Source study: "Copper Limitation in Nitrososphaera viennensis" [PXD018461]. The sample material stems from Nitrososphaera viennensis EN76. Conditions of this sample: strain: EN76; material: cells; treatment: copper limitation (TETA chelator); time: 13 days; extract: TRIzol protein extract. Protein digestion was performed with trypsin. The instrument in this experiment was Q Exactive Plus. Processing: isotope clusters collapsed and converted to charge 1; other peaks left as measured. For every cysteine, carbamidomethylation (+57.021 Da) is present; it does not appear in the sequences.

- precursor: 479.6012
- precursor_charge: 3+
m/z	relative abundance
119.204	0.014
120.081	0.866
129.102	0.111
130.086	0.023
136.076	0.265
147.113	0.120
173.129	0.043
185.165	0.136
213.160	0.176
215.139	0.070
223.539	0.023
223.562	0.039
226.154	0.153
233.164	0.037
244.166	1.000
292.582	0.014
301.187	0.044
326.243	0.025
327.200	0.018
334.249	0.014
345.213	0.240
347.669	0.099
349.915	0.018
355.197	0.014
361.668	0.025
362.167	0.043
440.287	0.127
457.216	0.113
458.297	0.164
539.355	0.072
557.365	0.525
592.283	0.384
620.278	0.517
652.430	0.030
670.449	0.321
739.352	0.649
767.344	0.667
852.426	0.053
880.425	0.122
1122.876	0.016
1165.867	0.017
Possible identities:
* ADRNYFIVLTPK - very high
Modified residues: none; Monoisotopic mass: 1435.7823 Da; Precursor error: -0.4 ppm; Bonds covered: 8 of 11; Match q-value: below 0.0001; Protein match: Uncharacterized protein (NVIE_007960, A0A060HN70); Location: 84-95; Taxon: Nitrososphaera viennensis; Precursor neutral mass: 1435.782 Da
Interpreted peaks: imm(F) (120.081); y1-18 (129.102); y1-17 (130.086); imm(Y) (136.076); y1 (147.113); int(IV-28) (185.165); int(IV) (213.160); int(LT) (215.139); y2-18 (226.154); y2 (244.166); int(IVL) (326.243); y3-18 (327.200); y3 (345.213); y4-18 (440.287); b4 (457.216); y4 (458.297); y5-18 (539.355); y5 (557.365); a5 (592.283); b5 (620.278); y6 (670.449); a6 (739.352); b6 (767.344); b7 (880.425)